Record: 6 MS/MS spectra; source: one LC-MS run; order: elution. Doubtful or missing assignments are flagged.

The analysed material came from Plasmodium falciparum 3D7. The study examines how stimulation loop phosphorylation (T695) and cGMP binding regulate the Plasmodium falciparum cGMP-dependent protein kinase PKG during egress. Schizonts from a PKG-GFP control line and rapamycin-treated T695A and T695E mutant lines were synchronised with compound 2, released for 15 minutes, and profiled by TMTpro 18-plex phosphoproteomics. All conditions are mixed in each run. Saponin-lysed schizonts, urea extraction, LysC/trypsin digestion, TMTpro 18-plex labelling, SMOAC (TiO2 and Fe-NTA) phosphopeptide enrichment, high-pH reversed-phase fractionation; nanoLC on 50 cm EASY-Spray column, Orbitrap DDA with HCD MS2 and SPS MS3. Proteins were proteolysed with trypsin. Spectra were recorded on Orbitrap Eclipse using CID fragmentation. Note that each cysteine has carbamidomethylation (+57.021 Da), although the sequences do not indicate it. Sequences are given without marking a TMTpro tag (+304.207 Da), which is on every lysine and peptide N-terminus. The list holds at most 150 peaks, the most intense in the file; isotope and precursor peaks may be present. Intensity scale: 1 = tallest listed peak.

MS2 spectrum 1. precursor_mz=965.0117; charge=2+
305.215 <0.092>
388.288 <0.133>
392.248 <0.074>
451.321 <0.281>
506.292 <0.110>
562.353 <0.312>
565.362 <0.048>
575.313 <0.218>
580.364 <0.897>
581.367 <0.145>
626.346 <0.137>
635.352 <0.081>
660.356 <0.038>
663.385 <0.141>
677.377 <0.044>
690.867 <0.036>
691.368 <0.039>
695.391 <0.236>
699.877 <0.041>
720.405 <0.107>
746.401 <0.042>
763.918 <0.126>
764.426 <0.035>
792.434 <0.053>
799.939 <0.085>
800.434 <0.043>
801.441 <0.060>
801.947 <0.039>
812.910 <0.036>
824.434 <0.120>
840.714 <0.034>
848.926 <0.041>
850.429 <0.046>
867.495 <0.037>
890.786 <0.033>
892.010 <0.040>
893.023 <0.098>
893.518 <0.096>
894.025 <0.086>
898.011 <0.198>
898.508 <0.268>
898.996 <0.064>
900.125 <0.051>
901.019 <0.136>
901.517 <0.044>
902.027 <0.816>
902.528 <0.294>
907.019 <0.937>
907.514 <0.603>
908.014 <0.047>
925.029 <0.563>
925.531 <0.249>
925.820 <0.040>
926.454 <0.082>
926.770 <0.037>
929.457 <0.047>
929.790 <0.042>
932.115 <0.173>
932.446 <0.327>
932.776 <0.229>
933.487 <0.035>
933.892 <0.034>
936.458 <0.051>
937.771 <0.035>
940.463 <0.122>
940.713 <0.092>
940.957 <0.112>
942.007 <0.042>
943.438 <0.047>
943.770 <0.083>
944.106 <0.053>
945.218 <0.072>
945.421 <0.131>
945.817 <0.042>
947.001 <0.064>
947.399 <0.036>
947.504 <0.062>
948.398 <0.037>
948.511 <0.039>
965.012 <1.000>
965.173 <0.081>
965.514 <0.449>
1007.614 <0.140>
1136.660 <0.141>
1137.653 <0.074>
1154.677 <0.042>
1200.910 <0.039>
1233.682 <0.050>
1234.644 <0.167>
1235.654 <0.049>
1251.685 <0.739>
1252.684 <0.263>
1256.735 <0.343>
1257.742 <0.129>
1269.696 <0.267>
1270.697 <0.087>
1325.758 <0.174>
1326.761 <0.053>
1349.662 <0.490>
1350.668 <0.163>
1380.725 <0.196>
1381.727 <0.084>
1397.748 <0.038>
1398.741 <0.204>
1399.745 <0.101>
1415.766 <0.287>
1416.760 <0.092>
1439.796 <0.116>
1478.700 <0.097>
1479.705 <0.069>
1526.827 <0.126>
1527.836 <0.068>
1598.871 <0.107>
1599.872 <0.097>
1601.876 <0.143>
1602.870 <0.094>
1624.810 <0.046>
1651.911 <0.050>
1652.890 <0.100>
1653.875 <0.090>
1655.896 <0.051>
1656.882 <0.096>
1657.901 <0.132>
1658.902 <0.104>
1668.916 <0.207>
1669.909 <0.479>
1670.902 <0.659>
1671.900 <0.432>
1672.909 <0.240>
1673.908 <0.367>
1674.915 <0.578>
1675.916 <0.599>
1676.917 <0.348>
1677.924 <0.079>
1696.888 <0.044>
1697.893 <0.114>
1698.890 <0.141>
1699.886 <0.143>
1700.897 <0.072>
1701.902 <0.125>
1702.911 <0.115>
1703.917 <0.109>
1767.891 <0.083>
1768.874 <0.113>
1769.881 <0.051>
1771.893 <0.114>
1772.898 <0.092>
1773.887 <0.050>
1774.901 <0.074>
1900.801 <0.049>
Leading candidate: SNS[+79.9663]KEDEK
Probability: 99%
Ion assignments:
precursor^2 965.012
y2 580.364
b6-H3PO4 1251.685
b6 1349.662
precursor^2 isotope 965.514
y5 1256.735
y2-H2O 562.353
y1 451.321
b6-H3PO4 isotope 1252.684
y3 695.391
b3-H3PO4 575.313
b7-H3PO4 1380.725
y6-H3PO4 1325.758
b5 1234.644
b6 isotope 1350.668
y2 isotope 581.367
b5-H3PO4 1136.660
y6-H3PO4^2 663.385
b4-H3PO4 1007.614
b6-H3PO4^2 626.346
y5 isotope 1257.742
y4 824.434
y7-H3PO4 1439.796
b2 506.292
y7-H3PO4^2 720.405
b7 1478.700
tag ion 305.215
b7-H3PO4 isotope 1381.727
b1 392.248
b7 isotope 1479.705
y6-H3PO4 isotope 1326.761
b5 isotope 1235.654
y3-H2O 677.377
b7-H3PO4^2 isotope 691.368
b7-H3PO4^2 690.867

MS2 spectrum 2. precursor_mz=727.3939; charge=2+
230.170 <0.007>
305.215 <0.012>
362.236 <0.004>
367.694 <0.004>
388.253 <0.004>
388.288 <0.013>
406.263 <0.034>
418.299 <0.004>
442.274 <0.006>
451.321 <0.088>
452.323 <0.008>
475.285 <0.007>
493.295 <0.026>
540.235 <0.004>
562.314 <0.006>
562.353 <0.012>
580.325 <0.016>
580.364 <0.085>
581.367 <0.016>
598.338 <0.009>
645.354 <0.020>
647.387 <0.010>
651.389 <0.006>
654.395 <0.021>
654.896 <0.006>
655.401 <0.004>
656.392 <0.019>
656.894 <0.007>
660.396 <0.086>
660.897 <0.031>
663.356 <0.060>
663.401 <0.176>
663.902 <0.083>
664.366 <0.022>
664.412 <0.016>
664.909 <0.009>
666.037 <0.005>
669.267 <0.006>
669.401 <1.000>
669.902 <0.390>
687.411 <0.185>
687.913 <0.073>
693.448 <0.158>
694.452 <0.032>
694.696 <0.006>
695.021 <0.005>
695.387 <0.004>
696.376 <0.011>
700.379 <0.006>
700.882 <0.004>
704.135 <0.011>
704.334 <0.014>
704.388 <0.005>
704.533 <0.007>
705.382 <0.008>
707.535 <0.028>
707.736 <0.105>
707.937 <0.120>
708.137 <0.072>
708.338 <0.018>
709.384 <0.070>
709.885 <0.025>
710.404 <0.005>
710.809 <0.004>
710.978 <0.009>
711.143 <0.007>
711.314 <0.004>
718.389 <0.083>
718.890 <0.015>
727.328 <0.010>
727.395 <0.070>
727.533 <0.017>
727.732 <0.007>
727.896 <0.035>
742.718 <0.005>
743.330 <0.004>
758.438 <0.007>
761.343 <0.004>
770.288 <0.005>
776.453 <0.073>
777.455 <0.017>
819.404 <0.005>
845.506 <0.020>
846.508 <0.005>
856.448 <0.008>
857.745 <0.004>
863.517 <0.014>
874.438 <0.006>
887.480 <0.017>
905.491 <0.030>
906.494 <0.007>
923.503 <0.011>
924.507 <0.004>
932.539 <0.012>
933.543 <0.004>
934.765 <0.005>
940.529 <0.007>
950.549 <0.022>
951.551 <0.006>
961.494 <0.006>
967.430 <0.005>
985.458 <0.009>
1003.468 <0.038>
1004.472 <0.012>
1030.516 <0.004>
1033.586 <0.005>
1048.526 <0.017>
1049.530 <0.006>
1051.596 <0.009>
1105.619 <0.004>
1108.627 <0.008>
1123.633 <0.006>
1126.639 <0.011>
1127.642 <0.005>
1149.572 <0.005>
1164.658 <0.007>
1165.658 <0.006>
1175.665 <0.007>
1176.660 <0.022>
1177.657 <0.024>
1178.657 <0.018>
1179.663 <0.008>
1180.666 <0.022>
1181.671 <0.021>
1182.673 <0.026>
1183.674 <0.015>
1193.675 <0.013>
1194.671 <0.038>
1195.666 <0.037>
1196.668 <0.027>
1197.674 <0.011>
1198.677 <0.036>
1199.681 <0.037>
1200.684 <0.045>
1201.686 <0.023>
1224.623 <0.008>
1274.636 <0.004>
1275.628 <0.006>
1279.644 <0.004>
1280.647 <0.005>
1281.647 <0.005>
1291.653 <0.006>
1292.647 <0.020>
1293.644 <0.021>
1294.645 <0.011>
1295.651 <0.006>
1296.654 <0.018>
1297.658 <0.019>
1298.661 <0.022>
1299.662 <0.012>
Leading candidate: TSST[+79.9663]IEK
Probability: 95%
Ion assignments:
y3 693.448
y1 451.321
y2 580.364
precursor-H2O^2 718.389
b5-H3PO4 776.453
precursor^2 727.395
b6 1003.468
precursor^2 isotope 727.896
b1 406.263
y3 isotope 694.452
b6-H3PO4 905.491
b2 493.295
y6-H3PO4 950.549
y6 1048.526
b5-H3PO4 isotope 777.455
b3 580.325
y2 isotope 581.367
precursor-H2O^2 isotope 718.890
y5-H3PO4 863.517
tag ion 305.215
y2-H2O 562.353
b6 isotope 1004.472
b6-H2O 985.458
y1 isotope 452.323
y4-H2O 856.448
b2-H2O 475.285
b6-H3PO4 isotope 906.494
y6-H3PO4 isotope 951.551
b3-H2O 562.314
y5 961.494
y6 isotope 1049.530
b4-H2O 743.330
b4 761.343
y6-H2O 1030.516

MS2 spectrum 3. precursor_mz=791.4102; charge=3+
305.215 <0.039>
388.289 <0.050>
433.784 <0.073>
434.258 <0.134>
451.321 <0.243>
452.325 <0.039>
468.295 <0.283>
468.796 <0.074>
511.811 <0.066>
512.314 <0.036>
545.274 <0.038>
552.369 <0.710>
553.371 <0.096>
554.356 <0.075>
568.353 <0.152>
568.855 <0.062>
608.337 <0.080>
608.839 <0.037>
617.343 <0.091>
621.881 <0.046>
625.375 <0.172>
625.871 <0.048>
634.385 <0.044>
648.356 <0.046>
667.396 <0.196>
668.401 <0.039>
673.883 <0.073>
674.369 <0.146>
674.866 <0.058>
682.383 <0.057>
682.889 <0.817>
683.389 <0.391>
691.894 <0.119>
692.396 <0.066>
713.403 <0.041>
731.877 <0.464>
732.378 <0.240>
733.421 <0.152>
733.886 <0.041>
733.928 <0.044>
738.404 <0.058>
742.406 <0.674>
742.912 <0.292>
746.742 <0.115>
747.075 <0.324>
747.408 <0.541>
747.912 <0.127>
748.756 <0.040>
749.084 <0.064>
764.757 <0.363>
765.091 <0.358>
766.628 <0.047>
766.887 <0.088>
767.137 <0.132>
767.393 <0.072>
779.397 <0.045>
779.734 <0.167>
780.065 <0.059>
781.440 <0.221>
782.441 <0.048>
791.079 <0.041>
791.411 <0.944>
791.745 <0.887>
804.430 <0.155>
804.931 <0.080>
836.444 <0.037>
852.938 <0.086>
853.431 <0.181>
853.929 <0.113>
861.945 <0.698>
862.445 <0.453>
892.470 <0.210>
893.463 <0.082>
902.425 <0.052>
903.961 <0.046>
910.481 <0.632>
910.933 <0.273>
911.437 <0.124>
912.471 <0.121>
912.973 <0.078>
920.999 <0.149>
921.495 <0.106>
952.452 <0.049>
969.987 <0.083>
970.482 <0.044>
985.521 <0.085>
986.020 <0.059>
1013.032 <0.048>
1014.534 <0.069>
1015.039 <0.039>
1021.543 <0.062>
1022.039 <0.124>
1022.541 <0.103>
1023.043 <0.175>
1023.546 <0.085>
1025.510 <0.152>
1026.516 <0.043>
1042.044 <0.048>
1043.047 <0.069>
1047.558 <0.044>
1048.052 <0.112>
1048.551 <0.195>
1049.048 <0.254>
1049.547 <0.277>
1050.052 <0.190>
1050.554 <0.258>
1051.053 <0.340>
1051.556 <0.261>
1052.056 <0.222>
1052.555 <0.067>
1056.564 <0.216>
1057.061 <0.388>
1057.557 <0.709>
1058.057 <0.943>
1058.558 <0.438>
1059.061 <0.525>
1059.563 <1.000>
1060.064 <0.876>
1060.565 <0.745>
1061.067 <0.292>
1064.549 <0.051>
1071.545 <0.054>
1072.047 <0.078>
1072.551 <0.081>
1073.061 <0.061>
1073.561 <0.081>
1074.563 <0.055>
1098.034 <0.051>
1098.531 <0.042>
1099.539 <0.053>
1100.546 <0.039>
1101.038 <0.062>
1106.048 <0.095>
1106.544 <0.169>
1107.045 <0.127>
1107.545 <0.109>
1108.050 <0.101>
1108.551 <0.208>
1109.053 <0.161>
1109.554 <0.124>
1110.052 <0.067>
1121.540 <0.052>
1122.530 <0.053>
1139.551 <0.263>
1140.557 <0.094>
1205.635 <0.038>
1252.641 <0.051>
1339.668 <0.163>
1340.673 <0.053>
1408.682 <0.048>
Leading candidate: EKS[+79.9663]SINDENDTK
Probability: 90%
Runners-up: EKSS[+79.9663]INDENDTK - 10%
Ion assignments for the leading candidate:
precursor^3 791.411
precursor^3 isotope 791.745
b7-H3PO4^2 682.889
y2 552.369
b10-H3PO4^2 861.945
y5 910.481
b8-H3PO4^2 747.408
b7^2 731.877
b10-H3PO4^2 isotope 862.445
b7-H3PO4^2 isotope 683.389
b3-H3PO4^2 468.295
b10^2 910.933
y7 1139.551
y1 451.321
b7^2 isotope 732.378
y4 781.440
y5-H2O 892.470
y3 667.396
b6-H3PO4^2 625.375
y9 1339.668
b9-H3PO4^2 804.430
b5-H3PO4^2 568.353
y6 1025.510
y11-H3PO4^2 920.999
b6^2 674.369
b1 434.258
b8-H3PO4^2 isotope 747.912
b10^2 isotope 911.437
b11-H3PO4^2 912.471
y11-H3PO4^2 isotope 921.495
y2 isotope 553.371
y7 isotope 1140.557
b5^2 617.343
y11^2 969.987
b9-H3PO4^2 isotope 804.931
b5-H2O^2 608.337
b11-H3PO4^2 isotope 912.973
b3-H3PO4^2 isotope 468.796
b2^2 433.784
b4-H3PO4^2 511.811
b5-H3PO4^2 isotope 568.855
b6^2 isotope 674.866
y9 isotope 1340.673
y7-NH3 1122.530
y7-H2O 1121.540
b10-NH3^2 902.425
y8 1252.641
b11-H2O^2 952.452
b6-H3PO4^2 isotope 625.871
y10-H3PO4 1408.682
y4 isotope 782.441
y11^2 isotope 970.482
y6 isotope 1026.516
y1 isotope 452.325
y3 isotope 668.401
tag ion 305.215
b5-H2O^2 isotope 608.839
b4-H3PO4^2 isotope 512.314

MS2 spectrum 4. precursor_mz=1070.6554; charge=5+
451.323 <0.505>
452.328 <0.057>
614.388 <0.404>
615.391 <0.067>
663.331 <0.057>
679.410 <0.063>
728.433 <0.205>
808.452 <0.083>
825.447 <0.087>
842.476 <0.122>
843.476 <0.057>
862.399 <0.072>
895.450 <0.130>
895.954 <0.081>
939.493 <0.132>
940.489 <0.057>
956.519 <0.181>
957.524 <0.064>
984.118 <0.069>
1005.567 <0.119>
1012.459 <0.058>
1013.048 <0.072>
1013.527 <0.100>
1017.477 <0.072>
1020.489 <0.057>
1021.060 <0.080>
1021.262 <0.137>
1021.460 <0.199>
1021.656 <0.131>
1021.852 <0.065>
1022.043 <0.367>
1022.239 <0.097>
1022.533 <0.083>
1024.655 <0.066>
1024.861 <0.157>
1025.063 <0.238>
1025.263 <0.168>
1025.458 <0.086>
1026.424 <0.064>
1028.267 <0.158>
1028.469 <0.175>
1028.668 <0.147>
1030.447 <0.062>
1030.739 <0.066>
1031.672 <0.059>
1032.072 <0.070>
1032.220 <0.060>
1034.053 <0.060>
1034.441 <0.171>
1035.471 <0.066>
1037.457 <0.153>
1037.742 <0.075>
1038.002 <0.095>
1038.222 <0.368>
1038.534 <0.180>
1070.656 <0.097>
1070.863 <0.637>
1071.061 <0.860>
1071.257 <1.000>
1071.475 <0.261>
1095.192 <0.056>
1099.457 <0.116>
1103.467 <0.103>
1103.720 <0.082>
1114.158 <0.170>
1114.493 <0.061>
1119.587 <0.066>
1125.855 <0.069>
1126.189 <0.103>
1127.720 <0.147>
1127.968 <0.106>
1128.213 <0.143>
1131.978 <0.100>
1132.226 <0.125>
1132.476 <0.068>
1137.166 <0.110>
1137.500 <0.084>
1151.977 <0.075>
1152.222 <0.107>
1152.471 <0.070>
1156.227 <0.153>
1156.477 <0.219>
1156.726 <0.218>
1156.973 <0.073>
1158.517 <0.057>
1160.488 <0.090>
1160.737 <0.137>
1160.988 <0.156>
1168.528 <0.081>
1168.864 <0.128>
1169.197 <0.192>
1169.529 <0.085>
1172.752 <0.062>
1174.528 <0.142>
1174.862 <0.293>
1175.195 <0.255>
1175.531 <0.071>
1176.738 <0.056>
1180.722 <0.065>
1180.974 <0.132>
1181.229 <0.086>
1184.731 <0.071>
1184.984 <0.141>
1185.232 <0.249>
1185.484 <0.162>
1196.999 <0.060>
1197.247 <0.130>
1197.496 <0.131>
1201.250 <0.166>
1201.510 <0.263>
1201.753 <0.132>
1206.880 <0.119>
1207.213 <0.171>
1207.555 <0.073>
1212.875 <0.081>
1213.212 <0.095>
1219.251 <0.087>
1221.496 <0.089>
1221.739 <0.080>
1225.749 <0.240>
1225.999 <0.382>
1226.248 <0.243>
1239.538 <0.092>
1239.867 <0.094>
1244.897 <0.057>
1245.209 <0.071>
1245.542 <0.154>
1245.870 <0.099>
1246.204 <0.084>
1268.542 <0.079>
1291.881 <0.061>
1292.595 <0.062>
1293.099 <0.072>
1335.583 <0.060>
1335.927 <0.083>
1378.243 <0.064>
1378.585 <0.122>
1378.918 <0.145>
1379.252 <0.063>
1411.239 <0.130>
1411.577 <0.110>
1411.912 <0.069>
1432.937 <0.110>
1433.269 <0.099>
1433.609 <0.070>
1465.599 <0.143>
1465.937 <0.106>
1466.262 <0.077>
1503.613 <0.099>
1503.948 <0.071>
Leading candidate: QYHINDDTLRNDSNNSNYDHNNTCESINS[+79.9663]S[+79.9663]NEYNNNYK
Probability: 15%
Runners-up: QYHINDDTLRNDSNNSNYDHNNTCES[+79.9663]INS[+79.9663]SNEYNNNYK - 15%; QYHINDDTLRNDSNNSNYDHNNTCES[+79.9663]INSS[+79.9663]NEYNNNYK - 15%; QYHINDDTLRNDSNNSNYDHNNT[+79.9663]CESINS[+79.9663]SNEYNNNYK - 5%
Ion assignments for the leading candidate:
y1 451.323
y2 614.388
y3 728.433
y14-H3PO4^2 1021.460
y5 956.519
y5-NH3 939.493
b12^2 895.450
y4 842.476
precursor^5 1070.656
y4-NH3 825.447
b12^2 isotope 895.954
b19^2 isotope 1293.099
y2 isotope 615.391
y6 1119.587
y5 isotope 957.524
b19^2 1292.595
y5-NH3 isotope 940.489
y4 isotope 843.476
y1 isotope 452.328

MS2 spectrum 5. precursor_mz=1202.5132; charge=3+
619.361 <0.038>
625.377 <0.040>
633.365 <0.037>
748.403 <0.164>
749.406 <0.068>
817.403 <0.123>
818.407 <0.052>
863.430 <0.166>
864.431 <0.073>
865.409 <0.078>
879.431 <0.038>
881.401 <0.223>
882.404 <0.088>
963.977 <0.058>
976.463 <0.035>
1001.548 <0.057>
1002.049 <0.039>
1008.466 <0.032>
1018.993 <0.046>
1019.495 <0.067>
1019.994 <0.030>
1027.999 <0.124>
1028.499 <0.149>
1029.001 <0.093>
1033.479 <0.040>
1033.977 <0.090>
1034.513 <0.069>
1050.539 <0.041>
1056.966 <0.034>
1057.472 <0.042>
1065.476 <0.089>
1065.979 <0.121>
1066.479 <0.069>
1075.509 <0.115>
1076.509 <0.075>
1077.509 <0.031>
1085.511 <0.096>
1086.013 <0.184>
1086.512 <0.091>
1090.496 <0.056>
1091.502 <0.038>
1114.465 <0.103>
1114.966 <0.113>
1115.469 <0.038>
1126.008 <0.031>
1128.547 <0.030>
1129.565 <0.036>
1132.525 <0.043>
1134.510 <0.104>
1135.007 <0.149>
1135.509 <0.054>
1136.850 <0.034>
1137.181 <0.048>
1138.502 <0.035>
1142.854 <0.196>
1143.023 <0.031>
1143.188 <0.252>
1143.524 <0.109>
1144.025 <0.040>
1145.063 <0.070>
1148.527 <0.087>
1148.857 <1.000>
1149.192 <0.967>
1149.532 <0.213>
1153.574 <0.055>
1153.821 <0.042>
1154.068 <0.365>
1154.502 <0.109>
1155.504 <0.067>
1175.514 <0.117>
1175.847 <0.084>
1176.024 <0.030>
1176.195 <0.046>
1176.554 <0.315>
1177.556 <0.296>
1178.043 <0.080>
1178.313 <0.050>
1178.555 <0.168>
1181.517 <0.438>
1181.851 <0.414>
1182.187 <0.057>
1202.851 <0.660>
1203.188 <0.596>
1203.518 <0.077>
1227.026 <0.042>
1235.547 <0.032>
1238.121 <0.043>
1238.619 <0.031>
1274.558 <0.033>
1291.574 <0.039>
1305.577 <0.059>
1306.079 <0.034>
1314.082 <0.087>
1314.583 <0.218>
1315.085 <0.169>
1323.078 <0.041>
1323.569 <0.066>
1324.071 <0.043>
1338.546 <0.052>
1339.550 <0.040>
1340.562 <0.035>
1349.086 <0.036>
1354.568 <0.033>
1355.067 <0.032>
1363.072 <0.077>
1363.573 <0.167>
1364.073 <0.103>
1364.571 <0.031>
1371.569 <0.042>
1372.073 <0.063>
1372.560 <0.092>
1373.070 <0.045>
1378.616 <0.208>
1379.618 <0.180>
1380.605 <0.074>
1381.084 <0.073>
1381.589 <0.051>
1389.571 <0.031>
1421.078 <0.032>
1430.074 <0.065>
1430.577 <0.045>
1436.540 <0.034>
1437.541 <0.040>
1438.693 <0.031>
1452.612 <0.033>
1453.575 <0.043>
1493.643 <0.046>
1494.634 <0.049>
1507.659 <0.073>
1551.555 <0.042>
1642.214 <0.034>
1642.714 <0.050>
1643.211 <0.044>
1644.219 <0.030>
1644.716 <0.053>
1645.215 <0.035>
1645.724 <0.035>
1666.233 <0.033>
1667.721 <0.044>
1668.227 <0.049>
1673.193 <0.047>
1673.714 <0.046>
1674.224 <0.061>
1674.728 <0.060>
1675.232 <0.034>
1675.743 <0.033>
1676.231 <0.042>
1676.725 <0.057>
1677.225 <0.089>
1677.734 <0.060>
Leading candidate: M[+15.9949]NEADSADS[+79.9663]DDEKDSDTPDDELMISR
Probability: 90%
Runners-up: M[+15.9949]NEADS[+79.9663]ADSDDEKDSDTPDDELMISR - 10%
Ion assignments for the leading candidate:
y10 1176.554
y10 isotope 1177.556
b5 881.401
y21-H3PO4^2 isotope 1314.583
y12 1378.616
y16^2 isotope 1086.013
y12 isotope 1379.618
y21-H3PO4^2 2nd isotope 1315.085
y10 2nd isotope 1178.555
y21^2 isotope 1363.573
y7 863.430
y6 748.403
y15^2 isotope 1028.499
y17-NH3^2 isotope 1135.007
y15^2 1027.999
b5-CH4SO 817.403
b14-H3PO4^2 isotope 1065.979
y9 1075.509
b14^2 isotope 1114.966
b8 1154.502
y17-NH3^2 1134.510
b14^2 1114.465
y21^2 2nd isotope 1364.073
y16^2 1085.511
y15^2 2nd isotope 1029.001
y16^2 2nd isotope 1086.512
b14-H3PO4^2 1065.476
b5 isotope 882.404
y21-H3PO4^2 1314.082
y21^2 1363.072
y9 isotope 1076.509
y7 isotope 864.431
b14-H3PO4^2 2nd isotope 1066.479
y6 isotope 749.406
b8 isotope 1155.504
y15-NH3^2 1019.495
b19-H3PO4^2 isotope 1323.569
b8-CH4SO 1090.496
y17-NH3^2 2nd isotope 1135.509
b5-CH4SO isotope 818.407
b10-H3PO4 1338.546
y13 isotope 1494.634
y13 1493.643
y15-H2O^2 1018.993
b11-H3PO4 1453.575
b19-H3PO4^2 2nd isotope 1324.071
b11 1551.555
b19-H3PO4^2 1323.078
b10-H3PO4 isotope 1339.550
y11 1291.574
b14^2 2nd isotope 1115.469
b8-CH4SO isotope 1091.502
y5 619.361
b10-H3PO4 2nd isotope 1340.562
y21-NH3^2 1354.568
y11-NH3 1274.558
y21-NH3^2 isotope 1355.067
y9 2nd isotope 1077.509
y21^2 3rd isotope 1364.571
y15-NH3^2 isotope 1019.994

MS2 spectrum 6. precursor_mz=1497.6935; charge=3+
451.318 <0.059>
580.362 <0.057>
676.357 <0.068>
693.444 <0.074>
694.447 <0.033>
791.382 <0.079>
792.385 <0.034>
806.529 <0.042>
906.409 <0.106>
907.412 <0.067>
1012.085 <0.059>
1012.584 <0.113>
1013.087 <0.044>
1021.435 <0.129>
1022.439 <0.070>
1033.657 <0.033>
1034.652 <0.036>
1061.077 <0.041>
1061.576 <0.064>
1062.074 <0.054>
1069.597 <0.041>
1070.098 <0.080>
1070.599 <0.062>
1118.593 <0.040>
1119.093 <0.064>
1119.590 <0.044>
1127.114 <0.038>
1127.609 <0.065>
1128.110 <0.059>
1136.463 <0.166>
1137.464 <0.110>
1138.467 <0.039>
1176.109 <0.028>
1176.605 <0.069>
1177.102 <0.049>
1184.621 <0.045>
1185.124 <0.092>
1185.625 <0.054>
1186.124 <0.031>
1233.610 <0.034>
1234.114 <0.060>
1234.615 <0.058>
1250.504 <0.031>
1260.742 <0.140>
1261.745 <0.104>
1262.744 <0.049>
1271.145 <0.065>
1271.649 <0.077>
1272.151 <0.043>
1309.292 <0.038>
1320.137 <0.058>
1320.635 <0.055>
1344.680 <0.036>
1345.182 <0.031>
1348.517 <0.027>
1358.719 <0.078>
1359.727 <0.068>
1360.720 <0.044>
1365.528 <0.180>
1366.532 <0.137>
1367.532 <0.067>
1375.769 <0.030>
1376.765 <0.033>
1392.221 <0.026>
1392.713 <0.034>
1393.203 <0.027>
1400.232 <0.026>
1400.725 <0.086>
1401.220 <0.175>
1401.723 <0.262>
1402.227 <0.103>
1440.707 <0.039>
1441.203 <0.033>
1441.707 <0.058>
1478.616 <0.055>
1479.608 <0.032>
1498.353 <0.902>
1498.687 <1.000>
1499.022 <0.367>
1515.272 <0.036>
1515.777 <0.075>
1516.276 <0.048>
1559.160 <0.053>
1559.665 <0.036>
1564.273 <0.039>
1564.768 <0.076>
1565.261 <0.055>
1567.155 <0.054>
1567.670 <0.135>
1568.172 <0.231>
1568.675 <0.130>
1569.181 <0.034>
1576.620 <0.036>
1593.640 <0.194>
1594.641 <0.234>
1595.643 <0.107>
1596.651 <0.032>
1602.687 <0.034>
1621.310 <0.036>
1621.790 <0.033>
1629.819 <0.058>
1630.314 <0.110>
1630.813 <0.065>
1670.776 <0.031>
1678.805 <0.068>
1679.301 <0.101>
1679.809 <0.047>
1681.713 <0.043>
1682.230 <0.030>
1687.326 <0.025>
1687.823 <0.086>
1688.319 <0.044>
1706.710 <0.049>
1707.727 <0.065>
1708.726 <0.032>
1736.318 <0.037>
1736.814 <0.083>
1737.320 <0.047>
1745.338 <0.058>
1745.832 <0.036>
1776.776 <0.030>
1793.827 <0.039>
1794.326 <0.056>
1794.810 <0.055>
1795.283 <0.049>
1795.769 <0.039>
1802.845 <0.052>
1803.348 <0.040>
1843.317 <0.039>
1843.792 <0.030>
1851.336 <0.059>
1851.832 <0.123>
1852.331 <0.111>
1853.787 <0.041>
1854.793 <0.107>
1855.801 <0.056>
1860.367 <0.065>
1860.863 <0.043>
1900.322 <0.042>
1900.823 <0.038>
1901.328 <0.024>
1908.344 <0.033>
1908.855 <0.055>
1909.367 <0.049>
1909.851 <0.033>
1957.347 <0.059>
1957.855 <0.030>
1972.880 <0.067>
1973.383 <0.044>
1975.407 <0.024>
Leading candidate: AAGGDDDDDNDIDLFGDDDDNTKDSAS[+79.9663]NLLLEK
Probability: 95%
Runners-up: AAGGDDDDDNDIDLFGDDDDNTKDS[+79.9663]ASNLLLEK - 5%
Ion assignments for the leading candidate:
y20-H3PO4^2 2nd isotope 1401.723
b13 isotope 1594.641
b24^2 2nd isotope 1568.172
b13 1593.640
b11 1365.528
y20-H3PO4^2 isotope 1401.220
b9 1136.463
y9-H3PO4 1260.742
b11 isotope 1366.532
b24^2 isotope 1567.670
b24^2 3rd isotope 1568.675
b8 1021.435
y13-H3PO4^2 isotope 1012.584
b9 isotope 1137.464
b13 2nd isotope 1595.643
b7 906.409
y9-H3PO4 isotope 1261.745
y20-H3PO4^2 3rd isotope 1402.227
y16-H3PO4^2 isotope 1185.124
y20-H3PO4^2 1400.725
y14-H3PO4^2 isotope 1070.098
b6 791.382
y9 1358.719
y3 693.444
b8 isotope 1022.439
y15^2 isotope 1176.605
y9 isotope 1359.727
b5 676.357
b7 isotope 907.412
b11 2nd isotope 1367.532
b14 isotope 1707.727
y15-H3PO4^2 isotope 1127.609
y13^2 isotope 1061.576
y14^2 isotope 1119.093
y14-H3PO4^2 2nd isotope 1070.599
y16^2 isotope 1234.114
y15-H3PO4^2 2nd isotope 1128.110
y13-H3PO4^2 1012.085
y29-NH3^2 1957.347
y1 451.318
y20-H2O^2 2nd isotope 1441.707
y16^2 2nd isotope 1234.615
y2 580.362
b12 1478.616
y28^2 isotope 1908.855
y13^2 2nd isotope 1062.074
y16-H3PO4^2 2nd isotope 1185.625
b24^2 1567.155
y28^2 2nd isotope 1909.367
y15^2 2nd isotope 1177.102
b14 1706.710
y9-H3PO4 2nd isotope 1262.744
y16-H3PO4^2 1184.621
y9 2nd isotope 1360.720
y14^2 2nd isotope 1119.590
y13-H3PO4^2 2nd isotope 1013.087
y4 806.529
y14-H3PO4^2 1069.597
y13^2 1061.077
b15 1853.787
y14^2 1118.593
y20-H2O^2 1440.707
b9 2nd isotope 1138.467
y15-H3PO4^2 1127.114
y6 isotope 1034.652
b13-NH3 1576.620
y16^2 1233.610
b6 isotope 792.385
y28^2 1908.344
y20-H2O^2 isotope 1441.203
y6 1033.657
y3 isotope 694.447
y10-H3PO4 isotope 1376.765
b12 isotope 1479.608
b14 2nd isotope 1708.726
b13 3rd isotope 1596.651
y16-H3PO4^2 3rd isotope 1186.124
b10 1250.504
y29-NH3^2 isotope 1957.855
y10-H3PO4 1375.769
y15^2 1176.109
b11-NH3 1348.517